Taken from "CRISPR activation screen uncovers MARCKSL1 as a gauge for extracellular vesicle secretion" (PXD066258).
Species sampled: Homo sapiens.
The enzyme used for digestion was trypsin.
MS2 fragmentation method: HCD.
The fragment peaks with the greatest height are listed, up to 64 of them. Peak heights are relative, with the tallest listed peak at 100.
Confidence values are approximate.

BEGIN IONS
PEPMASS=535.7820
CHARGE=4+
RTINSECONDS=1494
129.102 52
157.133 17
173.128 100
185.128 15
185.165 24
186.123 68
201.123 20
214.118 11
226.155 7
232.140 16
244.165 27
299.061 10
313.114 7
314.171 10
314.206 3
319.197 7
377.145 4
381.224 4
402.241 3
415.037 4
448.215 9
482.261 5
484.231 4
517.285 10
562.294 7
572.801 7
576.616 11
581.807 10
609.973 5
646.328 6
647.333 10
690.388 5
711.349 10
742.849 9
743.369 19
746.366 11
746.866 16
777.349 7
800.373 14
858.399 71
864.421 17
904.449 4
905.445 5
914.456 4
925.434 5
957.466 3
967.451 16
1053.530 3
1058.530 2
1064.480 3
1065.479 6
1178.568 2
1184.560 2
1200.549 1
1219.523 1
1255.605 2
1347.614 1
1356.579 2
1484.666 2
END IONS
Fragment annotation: 244.165 is y(2)+ +PK, 381.224 is y(3)+ +H, 925.434 is y(7)+, 1053.530 is y(8)+ +K, 1184.560 is y(9)+ +M, 1255.605 is y(10)+ +A, 800.373 is y(13)++ +DTQ, 864.421 is y(14)++ +K, 576.616 is y(14)+++, 647.333 is y(16)+++ +LV, 201.123 is b(2)+ +SI, 314.206 is b(3)+ +L, 129.102 is y(1)-H2O+, 226.155 is y(2)-H2O+, 905.445 is y(15)-NH3++, 173.128 is a(2)+
Potential peptides:
  SILVKDTQAMKEMHFHPK (0.99)
Molecular formula: C95H154N26O26S2
Explained intensity: 38%
Cleavages seen: 10 of 17
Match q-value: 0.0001
From protein: Pyruvate carboxylase, mitochondrial (PC, P11498)
Position in protein: 1086-1103
Species: Homo sapiens
Observed mass: 2139.099 Da
Order not fixed by the main ion series: S1-I2, D6-Q8, E12-F15, P17-K18